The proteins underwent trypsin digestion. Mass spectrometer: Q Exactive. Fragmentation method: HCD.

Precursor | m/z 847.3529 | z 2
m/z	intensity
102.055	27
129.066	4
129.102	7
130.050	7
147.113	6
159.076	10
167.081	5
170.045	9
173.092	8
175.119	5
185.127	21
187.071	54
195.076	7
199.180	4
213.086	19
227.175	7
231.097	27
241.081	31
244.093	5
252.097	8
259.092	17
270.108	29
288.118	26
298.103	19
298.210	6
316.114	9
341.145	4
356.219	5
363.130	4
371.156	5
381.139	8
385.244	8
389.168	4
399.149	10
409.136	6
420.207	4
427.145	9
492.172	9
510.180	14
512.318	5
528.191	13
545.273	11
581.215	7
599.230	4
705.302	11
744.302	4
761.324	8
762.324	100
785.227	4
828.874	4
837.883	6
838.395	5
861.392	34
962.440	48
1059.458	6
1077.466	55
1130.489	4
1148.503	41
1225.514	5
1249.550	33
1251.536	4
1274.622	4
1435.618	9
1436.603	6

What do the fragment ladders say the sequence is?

The uncharged mass of the precursor at m/z 847.3529 (2+) is 1692.691 Da.

The y ladder begins at 19.018 (water plus a proton) and is read from the C-terminus:
y1 185.127: +166.109 = R(+10.01)
y2 298.210: +113.083 = L/I
y3 385.244: +87.034 = S
y4 545.273: +160.029 = C(+57.02)
y5 705.302: +160.029 = C(+57.02)
y6 762.324: +57.022 = G
y7 861.392: +99.068 = V
y8 962.440: +101.048 = T
y9 1077.466: +115.026 = D
y10 1148.503: +71.037 = A
y11 1249.550: +101.047 = T
y(n) 1435.618: +186.068 = a gap consistent with W, or A + D, or E + G
From the final y ion to the full peptide (MH+): 258.08 = a gap consistent with E + E

b ladder, read from the N-terminal end, beginning with a proton (1.007):
b2 259.092: +258.085 = a gap consistent with E + E
b3 316.114: +57.022 = G

Across the two ladders, b 316.114 to the complement of y 1249.550: 129.04 = E

What the steps support is <gap 258.085>GETADTVGC[+57.0215]C[+57.0215]SLR[+10.0083]; they leave the rest open. L = Leu or Ile.

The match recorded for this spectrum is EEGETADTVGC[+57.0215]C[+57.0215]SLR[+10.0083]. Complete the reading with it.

Gap 258.085 -> EE (258.085)
Whole peptide: calculated 1692.696 Da, measured 1692.691.

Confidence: secure, 99%
Marked peaks: 185.127 -> y1, 298.210 -> y2, 385.244 -> y3, 545.273 -> y4, 705.302 -> y5, 762.324 -> y6, 861.392 -> y7, 962.440 -> y8, 1077.466 -> y9, 1148.503 -> y10, 1249.550 -> y11, 1435.618 -> y13, 259.092 -> b2, 316.114 -> b3, 1059.458 -> y9-H2O, 1130.489 -> y10-H2O, 241.081 -> b2-H2O, 298.103 -> b3-H2O, 427.145 -> b4-H2O, 528.191 -> b5-H2O, 599.230 -> b6-H2O, 102.055 -> a1, 231.097 -> a2, 288.118 -> a3, 159.076 -> int EG-CO, 173.092 -> int TA, 187.071 -> int EG, 389.168 -> int TADT